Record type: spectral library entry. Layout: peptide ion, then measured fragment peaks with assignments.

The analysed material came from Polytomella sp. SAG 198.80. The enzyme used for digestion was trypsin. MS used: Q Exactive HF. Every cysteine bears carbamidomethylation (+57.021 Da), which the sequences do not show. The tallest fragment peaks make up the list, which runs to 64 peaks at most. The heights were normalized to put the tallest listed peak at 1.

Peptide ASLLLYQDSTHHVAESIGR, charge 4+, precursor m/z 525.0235
-----
110.07 0.09 imm. H
120.08 0.08
129.10 0.09
136.08 0.19 imm. Y
159.11 0.09
173.13 0.12
175.12 0.14 y(1)
199.18 0.12
201.12 0.07
207.11 0.09
232.14 0.07 y(2)
249.16 0.06
401.29 0.08
405.77 0.11
409.23 0.20
430.28 0.18
432.26 0.10 y(4)
434.74 0.09 y(8)++
460.25 0.07
463.28 0.16
503.26 0.09 y(9)++
514.37 0.15
514.80 0.10
520.80 0.12
542.25 0.08
561.30 0.11 y(5)
567.34 0.27
578.31 0.20
589.30 0.21
594.37 0.30
597.30 0.21 y(11)++
628.41 0.08
632.34 0.45 y(6)
634.85 0.27
654.82 0.48 y(12)++
678.36 0.07
683.36 0.26
691.87 1.00
697.85 0.07
700.45 0.14
702.38 0.29
704.41 0.24
710.34 0.54 y(13)-NH3++
712.33 0.09
730.37 0.69
731.41 0.33 y(7)
750.45 0.11
777.47 0.28
783.36 0.13
785.41 0.17
800.38 0.34 y(14)++
833.46 0.11
837.39 0.37
847.49 0.35
849.41 0.20
860.48 0.14
868.46 0.77 y(8)
871.40 0.35
889.46 0.09
920.50 0.13
933.47 0.11 b(17)++
966.48 0.56
975.51 0.14
1005.53 0.12 y(9)
-----
ID confidence: 99%

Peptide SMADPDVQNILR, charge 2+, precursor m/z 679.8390
-----
120.08 0.02
129.10 0.02
136.08 0.03
143.08 0.02
147.11 0.02
175.12 0.02 y(1)
187.14 0.02
191.08 0.06 a(2)
219.08 0.05 b(2)
237.12 0.03
247.11 0.02
268.16 0.02
300.16 0.02
332.16 0.02
385.21 0.03
389.18 0.02
419.14 0.02
474.27 0.02
477.77 0.06 y(8)++
490.26 0.02
502.27 0.05
515.33 0.02 y(4)
556.25 0.02
571.30 0.03
595.29 0.02
599.31 0.02
605.28 0.05
643.39 0.08 y(5)
647.82 0.03
660.36 0.02
676.32 0.08
698.38 0.07
701.27 0.02
723.37 0.02
742.45 0.15 y(6)
763.39 0.02
769.42 0.02
780.39 0.02
786.38 0.03
814.36 0.05
836.35 0.06
840.45 0.04 y(7)-NH3
843.42 0.04
857.48 0.11 y(7)
870.44 0.06
881.43 0.03
885.40 0.09
895.43 0.02
933.37 0.02
941.48 0.04
950.39 0.17
954.53 1.00 y(8)
959.50 0.03
971.47 0.03
1012.50 0.11
1014.44 0.07
1031.54 0.16
1033.43 0.08
1069.56 0.17 y(9)
1074.51 0.04
1097.42 0.04
1111.54 0.11
1132.50 0.04
1140.59 0.34 y(10)
-----
ID confidence: 99%

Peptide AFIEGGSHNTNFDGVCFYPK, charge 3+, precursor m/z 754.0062
-----
120.08 0.33 imm. F
129.10 0.13 y(1)-H2O
147.11 0.09 y(1)
191.12 0.53 a(2)
215.14 0.07
219.11 0.42 b(2)
233.16 0.08
244.16 0.66 y(2)
248.16 0.09
280.11 0.07 int CF-CO
282.18 0.13
308.11 0.08 int CF
315.17 0.07
332.19 0.08 b(3)
361.24 0.10
381.25 0.22
407.23 0.36 y(3)
450.17 0.10
453.18 0.08
468.18 0.07
494.33 0.07
508.31 0.45
524.32 0.07
536.22 0.09
554.29 0.11 y(4)
564.21 0.17
582.22 0.16
607.37 0.23
623.39 0.53
642.76 0.08
650.82 0.14
668.27 0.10
678.41 0.31
690.37 0.08
701.36 0.10
714.33 0.80 y(5)
721.35 0.18
736.46 0.27
742.28 0.10
779.31 0.17
799.85 0.28 y(13)++
807.46 0.27
813.38 0.15 y(6)
870.41 0.93 y(7)
891.38 0.33 y(16)-H2O++
900.39 0.49 y(16)++
910.39 0.24
926.36 0.22
930.37 0.23
936.50 0.70
956.40 0.26 y(17)-NH3++
985.44 0.83 y(8)
1009.51 0.28
1019.52 0.41
1041.39 0.33
1059.42 0.32
1083.53 0.74
1119.55 0.84
1132.50 0.45 y(9)
1190.58 0.68
1246.54 0.76 y(10)
1328.57 0.49
1347.59 0.53 y(11)
1461.63 1.00 y(12)
-----
ID confidence: 99%

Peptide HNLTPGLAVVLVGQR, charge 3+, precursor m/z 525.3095
-----
110.07 0.03 imm. H
129.10 0.03
136.08 0.02
175.12 0.06 y(1)
183.15 0.04
185.16 0.03
211.14 0.02
242.08 0.02
252.11 0.03 b(2)
258.14 0.03
268.16 0.03 int PGL
287.13 0.04
326.15 0.03
340.19 0.04
341.14 0.03
343.17 0.04 y(3)-NH3
347.18 0.02 b(3)-H2O
360.20 0.21 y(3)
365.19 0.03 b(3)
367.20 0.06 b(7)++
402.72 0.12 b(8)++
411.25 0.09
442.24 0.03 y(4)-NH3
448.23 0.12 b(4)-H2O
459.27 0.41 y(4)
466.24 0.11 b(4)
486.29 0.28
492.26 0.02
496.26 0.03
499.29 0.03
503.30 0.11
527.35 0.04
546.76 0.05
555.32 0.04 y(5)-NH3
564.34 0.03
567.35 0.02
572.35 0.68 y(5)
574.85 0.04
585.36 0.06
600.34 0.18
613.33 0.06
620.31 0.45 b(6)
645.39 0.03
657.36 0.70
663.41 0.04
671.42 0.82 y(6)
684.42 0.06
705.40 0.06 a(7)
712.39 0.09
715.39 0.07 b(7)-H2O
733.40 0.46 b(7)
770.47 0.50
776.43 0.05
786.42 0.17 b(8)-H2O
804.43 1.00 b(8)
821.49 0.12
841.52 0.15 y(8)
850.54 0.09
853.42 0.10
867.50 0.49
886.48 0.07 b(9)-NH3
903.50 0.42 b(9)
934.57 0.08
1002.57 0.12 b(10)
-----
ID confidence: 99%